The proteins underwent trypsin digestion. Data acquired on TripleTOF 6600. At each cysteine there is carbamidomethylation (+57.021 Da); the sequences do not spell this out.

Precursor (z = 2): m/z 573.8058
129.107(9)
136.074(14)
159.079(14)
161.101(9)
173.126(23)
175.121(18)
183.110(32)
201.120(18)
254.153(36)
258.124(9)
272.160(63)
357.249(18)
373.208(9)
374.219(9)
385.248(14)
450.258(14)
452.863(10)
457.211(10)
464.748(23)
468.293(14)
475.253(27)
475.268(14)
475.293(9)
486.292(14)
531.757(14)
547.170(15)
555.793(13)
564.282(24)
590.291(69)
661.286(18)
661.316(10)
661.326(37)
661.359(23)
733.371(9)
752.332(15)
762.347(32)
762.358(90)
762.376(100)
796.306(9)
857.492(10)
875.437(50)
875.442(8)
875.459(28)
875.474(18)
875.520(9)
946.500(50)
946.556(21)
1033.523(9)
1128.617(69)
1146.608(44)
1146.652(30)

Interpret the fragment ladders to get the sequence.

The precursor ion at m/z 573.8058 carries charge 2+, so its neutral mass is 1145.597 Da.

From the C-terminus, the y series, with water plus one proton (19.018) as its origin:
y1 175.121: +156.103 = R
y3 374.219: +199.098 = a gap (could be A + Q, in either order)
y4 475.268: +101.049 = T
y5 590.291: +115.023 = D
y6 661.326: +71.035 = A
y7 762.376: +101.050 = T
y8 875.459: +113.083 = L/I
y9 946.500: +71.041 = A
y10 1033.523: +87.023 = S
From the last y ion up to MH+: 113.08 = L/I

b-ion series, N-terminus onward, starting at 1.007 (a proton):
b2 201.120: +200.113 = a gap (could be L/I + S, or T + V, in either order)
b3 272.160: +71.040 = A
b4 385.248: +113.088 = L/I
b5 486.292: +101.044 = T

Result: LSALTADT<199.098>R, incomplete where a mass is shown. L = Leu or Ile.

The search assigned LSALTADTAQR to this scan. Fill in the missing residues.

AQ accounts for the 199.098 gap (calc. 199.096).
Its calculated mass is 1145.604 Da, and the precursor gives 1145.597.

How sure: confident, 99%
Interpreted peaks: {"175.121": "y1", "374.219": "y3", "475.268": "y4", "590.291": "y5", "661.326": "y6", "762.376": "y7", "875.459": "y8", "946.500": "y9", "1033.523": "y10", "201.120": "b2", "272.160": "b3", "385.248": "b4", "486.292": "b5", "464.748": "y9-18^2", "183.110": "b2-18", "254.153": "b3-18", "173.126": "a2", "357.249": "a4", "1146.608": "parent", "373.208": "internal SALT"}